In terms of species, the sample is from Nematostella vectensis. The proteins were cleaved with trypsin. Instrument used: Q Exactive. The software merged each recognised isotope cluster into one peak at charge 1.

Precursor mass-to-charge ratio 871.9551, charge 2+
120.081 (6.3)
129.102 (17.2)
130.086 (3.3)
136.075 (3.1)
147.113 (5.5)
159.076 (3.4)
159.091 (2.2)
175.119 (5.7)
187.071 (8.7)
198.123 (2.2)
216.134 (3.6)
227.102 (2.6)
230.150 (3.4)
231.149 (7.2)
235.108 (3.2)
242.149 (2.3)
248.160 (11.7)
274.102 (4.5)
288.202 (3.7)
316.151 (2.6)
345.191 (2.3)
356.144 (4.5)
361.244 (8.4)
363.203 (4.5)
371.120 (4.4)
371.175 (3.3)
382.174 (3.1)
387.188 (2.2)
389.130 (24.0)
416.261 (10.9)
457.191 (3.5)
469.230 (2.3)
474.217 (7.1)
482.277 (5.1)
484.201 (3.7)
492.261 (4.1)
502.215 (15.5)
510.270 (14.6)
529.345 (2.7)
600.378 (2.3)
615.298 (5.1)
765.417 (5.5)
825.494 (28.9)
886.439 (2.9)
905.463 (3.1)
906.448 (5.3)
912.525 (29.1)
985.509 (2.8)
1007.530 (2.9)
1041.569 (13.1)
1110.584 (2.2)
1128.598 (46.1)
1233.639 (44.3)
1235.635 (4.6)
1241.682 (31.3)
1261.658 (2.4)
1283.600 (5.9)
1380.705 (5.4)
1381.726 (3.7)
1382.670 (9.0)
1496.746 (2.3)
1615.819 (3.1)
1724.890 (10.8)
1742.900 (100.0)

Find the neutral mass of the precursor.
1741.896 Da. Working: subtract the proton mass 1.00728 from the m/z, then multiply by 2.

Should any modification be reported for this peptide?
The answer is no.

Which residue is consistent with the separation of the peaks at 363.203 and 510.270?
Gap of 147.067 observed, consistent with residue mass 147.068 for phenylalanine (F).

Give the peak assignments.
120.08 = imm. F | 129.10 = y1-H2O | 130.09 = y1-NH3 | 147.11 = y1 | 198.12 = b2-H2O | 216.13 = b2 | 230.15 = y2-H2O | 248.16 = y2 | 345.19 = b3-H2O | 356.14 = PEE internal | 361.24 = y3 | 363.20 = b3 | 382.17 = SFF internal | 469.23 = PEEI internal | 482.28 = a4 | 492.26 = b4-H2O | 510.27 = b4 | 765.42 = y7 | 1233.64 = y11 | 1283.60 = b11 | 1380.71 = y12 | 1382.67 = b12 | 1742.90 = parent

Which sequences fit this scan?
KSFFPEEISSMVLTK
P(correct): 99%
Another precursor seems to contribute: DASDILSESPQAIQLR/2 at m/z 871.95, with 175.12 = y1 | 187.07 = b2 | 274.10 = b3 | 288.20 = y2 | 389.13 = b4 | 416.26 = y3 | 502.22 = b5 | 529.35 = y4 | 600.38 = y5 | 615.30 = b6 | 825.49 = y7 | 912.53 = y8 | 1041.57 = y9 | 1128.60 = y10 | 1241.68 = y11